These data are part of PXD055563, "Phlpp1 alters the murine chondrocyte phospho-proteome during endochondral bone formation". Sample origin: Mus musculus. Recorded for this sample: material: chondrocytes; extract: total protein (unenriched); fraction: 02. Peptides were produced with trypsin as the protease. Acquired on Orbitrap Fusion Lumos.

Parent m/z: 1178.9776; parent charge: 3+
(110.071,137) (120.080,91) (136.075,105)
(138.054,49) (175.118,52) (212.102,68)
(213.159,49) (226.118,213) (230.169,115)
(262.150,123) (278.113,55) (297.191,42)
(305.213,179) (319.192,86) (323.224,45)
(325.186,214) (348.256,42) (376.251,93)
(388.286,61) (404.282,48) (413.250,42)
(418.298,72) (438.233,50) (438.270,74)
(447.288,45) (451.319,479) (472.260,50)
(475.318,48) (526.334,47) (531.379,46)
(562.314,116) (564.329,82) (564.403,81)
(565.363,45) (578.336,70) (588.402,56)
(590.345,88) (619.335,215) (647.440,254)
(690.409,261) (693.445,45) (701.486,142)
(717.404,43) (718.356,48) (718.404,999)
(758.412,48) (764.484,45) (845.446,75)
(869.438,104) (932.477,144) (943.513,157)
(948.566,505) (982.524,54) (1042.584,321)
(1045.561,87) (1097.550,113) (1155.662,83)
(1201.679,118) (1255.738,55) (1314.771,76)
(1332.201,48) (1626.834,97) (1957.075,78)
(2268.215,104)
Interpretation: [+304.2071]-AADGVPQVIVVLTDGQSEDGFALPSAELK[+304.2071]
Confidence: 0.90
PTMs: a TMTpro tag on the N-terminus and a TMTpro tag on K29 | Theoretical neutral mass: 3533.9114 Da | Cleavages seen: 13 of 28 | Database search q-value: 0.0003 | From protein: Collagen alpha-3(VI) chain (Col6a3, Q9Z0I9) | Protein positions: 137-165 | Organism: Mus musculus | Neutral mass: 3533.911 Da
Fragment annotation:
* 120.080 = F immonium
* 213.159 = int VI
* 226.118 = int PQ
* 305.213 = cleaved tag
* 325.186 = int VPQ
* 348.256 = a1
* 376.251 = b1
* 438.270 = int PQVI
* 447.288 = b2
* 451.319 = y1
* 562.314 = b3
* 564.403 = y2
* 619.335 = b4
* 690.409 = a5
* 693.445 = y3
* 717.404 = y11-H2O 2+
* 718.404 = b5
* 764.484 = y4
* 943.513 = b7
* 948.566 = y6
* 1042.584 = b8
* 1155.662 = b9